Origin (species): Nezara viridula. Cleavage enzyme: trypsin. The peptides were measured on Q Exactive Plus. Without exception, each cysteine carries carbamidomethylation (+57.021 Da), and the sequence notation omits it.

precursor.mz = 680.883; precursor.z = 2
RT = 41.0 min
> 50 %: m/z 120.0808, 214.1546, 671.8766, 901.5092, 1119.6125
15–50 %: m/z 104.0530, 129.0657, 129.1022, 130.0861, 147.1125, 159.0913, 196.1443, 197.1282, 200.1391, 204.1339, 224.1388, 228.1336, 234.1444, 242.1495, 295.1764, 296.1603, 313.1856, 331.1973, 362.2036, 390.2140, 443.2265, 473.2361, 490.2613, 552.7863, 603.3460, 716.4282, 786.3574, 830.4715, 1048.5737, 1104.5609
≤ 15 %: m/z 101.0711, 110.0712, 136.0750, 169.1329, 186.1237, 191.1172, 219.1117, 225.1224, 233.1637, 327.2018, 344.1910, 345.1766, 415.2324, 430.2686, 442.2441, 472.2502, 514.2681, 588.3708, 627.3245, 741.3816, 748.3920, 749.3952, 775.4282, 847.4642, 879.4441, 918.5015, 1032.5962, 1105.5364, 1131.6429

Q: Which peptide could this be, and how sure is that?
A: QIAFANILQQSK (99%)

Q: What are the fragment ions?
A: 101.0711 = a1, 120.0808 = immonium F, 129.1022 = y1-H2O, 130.0861 = y1-NH3, 147.1125 = y1, 191.1172 = int. AF-CO, 200.1391 = int. NI-CO, 214.1546 = a2, 219.1117 = int. AF, 224.1388 = b2-H2O, 225.1224 = b2-NH3, 228.1336 = int. NI, 234.1444 = y2, 242.1495 = b2, 295.1764 = b3-H2O, 296.1603 = b3-NH3, 313.1856 = b3, 344.1910 = y3-H2O, 345.1766 = y3-NH3, 362.2036 = y3, 442.2441 = b4-H2O, 443.2265 = b4-NH3, 472.2502 = y4-H2O, 473.2361 = y4-NH3, 490.2613 = y4, 514.2681 = b5-NH3, 603.3460 = y5, 627.3245 = b6-H2O, 671.8766 = p-H2O(2+), 716.4282 = y6, 830.4715 = y7, 901.5092 = y8, 1048.5737 = y9, 1119.6125 = y10